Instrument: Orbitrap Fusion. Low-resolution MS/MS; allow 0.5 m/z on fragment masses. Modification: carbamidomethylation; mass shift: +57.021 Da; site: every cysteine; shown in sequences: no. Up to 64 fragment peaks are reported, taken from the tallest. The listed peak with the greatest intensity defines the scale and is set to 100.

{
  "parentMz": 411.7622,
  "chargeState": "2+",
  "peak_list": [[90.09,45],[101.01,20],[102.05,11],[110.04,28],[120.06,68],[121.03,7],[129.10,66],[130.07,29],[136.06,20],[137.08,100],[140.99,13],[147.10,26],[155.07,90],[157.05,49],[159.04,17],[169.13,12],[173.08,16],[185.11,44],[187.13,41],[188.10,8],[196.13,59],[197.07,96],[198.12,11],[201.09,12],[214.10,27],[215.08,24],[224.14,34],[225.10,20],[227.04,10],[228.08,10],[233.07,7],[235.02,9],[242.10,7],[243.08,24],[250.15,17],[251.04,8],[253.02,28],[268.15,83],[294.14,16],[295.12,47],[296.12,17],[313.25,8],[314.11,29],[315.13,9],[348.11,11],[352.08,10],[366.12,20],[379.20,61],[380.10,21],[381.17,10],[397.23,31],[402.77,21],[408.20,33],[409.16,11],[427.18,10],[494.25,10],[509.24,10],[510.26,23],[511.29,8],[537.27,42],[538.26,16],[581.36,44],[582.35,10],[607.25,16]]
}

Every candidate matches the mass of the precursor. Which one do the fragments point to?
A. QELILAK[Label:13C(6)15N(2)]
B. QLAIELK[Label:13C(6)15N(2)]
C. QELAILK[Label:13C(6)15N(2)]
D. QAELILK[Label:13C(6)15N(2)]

B: QLAIELK[Label:13C(6)15N(2)]. b and y ions with a match: 3 for A, 8 for B, 5 for C and 5 for D.

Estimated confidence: high
Peak assignments: y1-H2O at 137.08 | y1 at 155.07 | y2 at 268.15 | b3-H2O at 295.12 | y5 at 581.36 | b5-H2O at 537.27 | b2-H2O at 224.14 | y3 at 397.23 | a2 at 214.10 | y4 at 510.26 | p-H2O++ at 402.77 | a1 at 101.01 | y2-H2O at 250.15 | y5 iso1 at 582.35 | y4 iso1 at 511.29 | b3 at 313.25 | b2 at 242.10